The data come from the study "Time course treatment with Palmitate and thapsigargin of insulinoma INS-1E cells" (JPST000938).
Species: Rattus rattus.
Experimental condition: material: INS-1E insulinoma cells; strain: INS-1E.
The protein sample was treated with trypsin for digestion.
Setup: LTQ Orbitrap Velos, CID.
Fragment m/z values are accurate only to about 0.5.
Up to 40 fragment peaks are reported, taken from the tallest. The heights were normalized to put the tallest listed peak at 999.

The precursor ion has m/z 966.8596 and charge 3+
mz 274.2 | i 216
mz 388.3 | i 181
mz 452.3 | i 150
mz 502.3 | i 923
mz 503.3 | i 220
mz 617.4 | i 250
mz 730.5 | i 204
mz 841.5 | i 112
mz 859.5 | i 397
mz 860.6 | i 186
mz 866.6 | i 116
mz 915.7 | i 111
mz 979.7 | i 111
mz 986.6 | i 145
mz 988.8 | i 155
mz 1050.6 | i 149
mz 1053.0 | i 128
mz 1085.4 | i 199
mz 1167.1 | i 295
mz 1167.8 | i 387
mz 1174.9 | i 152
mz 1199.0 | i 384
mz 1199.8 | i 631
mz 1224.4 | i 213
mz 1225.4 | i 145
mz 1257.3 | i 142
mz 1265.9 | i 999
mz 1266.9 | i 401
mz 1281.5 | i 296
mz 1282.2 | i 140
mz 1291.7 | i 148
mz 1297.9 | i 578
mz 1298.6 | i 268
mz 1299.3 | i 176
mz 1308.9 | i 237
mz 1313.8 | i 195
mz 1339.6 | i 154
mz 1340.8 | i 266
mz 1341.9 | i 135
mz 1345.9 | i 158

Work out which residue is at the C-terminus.
Arginine (R).

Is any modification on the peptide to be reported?
Yes. Reportable: an iTRAQ 8-plex tag on the N-terminus, oxidation on M1 and an iTRAQ 8-plex tag on K13.

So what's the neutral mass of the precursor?
2897.557 Da, the result of (m/z minus 1.00728) times 3.

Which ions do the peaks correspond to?
274.2 y2 +VR
502.3 y4 +VE
617.4 y5 +D
730.5 y6 +I
859.5 y7 +E
1291.7 y8 +K[iTRAQ8plex]
1174.9 y18++
1224.4 y19++ +V
452.3 b1 +[iTRAQ8plex]-M[Oxidation]
866.6 b5
979.7 b6 +L
1050.6 b7 +A
1085.4 b14++
1199.0 b16++ +ID
841.5 y7-H2O
503.3 y4 M+1
860.6 y7 M+1

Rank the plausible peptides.
[iTRAQ8plex]-M[Oxidation]VNSNLASVEELK[iTRAQ8plex]EIDVEVR [0.99]